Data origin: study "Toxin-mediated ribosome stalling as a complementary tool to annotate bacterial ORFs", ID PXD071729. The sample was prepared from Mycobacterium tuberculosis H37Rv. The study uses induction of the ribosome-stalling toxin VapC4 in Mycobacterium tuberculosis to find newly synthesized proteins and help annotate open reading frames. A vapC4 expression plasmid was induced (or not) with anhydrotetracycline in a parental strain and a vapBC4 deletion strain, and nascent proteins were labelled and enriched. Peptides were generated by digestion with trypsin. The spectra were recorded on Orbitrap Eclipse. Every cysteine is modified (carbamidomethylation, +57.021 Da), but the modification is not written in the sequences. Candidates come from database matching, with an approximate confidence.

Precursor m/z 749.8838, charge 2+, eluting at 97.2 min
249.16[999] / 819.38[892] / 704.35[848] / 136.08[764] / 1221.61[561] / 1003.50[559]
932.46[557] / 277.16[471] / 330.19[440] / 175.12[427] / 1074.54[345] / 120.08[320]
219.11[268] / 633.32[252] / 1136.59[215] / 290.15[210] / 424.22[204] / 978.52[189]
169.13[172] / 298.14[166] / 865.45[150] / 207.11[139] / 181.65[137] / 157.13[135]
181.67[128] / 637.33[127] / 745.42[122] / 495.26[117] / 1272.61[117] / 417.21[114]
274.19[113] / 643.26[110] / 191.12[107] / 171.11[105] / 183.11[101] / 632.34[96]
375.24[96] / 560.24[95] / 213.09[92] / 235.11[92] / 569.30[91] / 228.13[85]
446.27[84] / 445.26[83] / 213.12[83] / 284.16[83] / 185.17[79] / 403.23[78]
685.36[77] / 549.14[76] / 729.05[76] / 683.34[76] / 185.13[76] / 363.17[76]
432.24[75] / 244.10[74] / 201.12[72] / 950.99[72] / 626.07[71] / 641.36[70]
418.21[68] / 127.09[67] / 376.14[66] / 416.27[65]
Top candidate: AYQSALDISFEVR
Confidence: probable, 90%
Mods: none; Molecular formula: C67H103N17O22; Calculated monoisotopic mass: 1497.7464 Da; Error: +4.5 ppm; Backbone bonds with an ion: 8 of 12; Protein's organism: Mycobacterium tuberculosis; Precursor neutral mass: 1497.753 Da; Order not fixed by the main ion series: A1-Y2, S4-A5, D7-I8, S9-F10
Fragment ions: 175.12 [y1], 274.19 [y2], 403.23 [y3], 637.33 [y5], 865.45 [y7], 978.52 [y8], 1136.59 [y10], 235.11 [b2], 363.17 [b3], 424.22 [y7-H2O++], 207.11 [a2], 120.08 [Imm-F], 136.08 [Imm-Y]
Probably co-isolated: YIFAAIDAGCAAVR/2 at m/z 749.38, with 277.16 [b2], 495.26 [b4], 633.32 [y6], 704.35 [y7], 819.38 [y8], 932.46 [y9], 1003.50 [y10], 1074.54 [y11], 1221.61 [y12]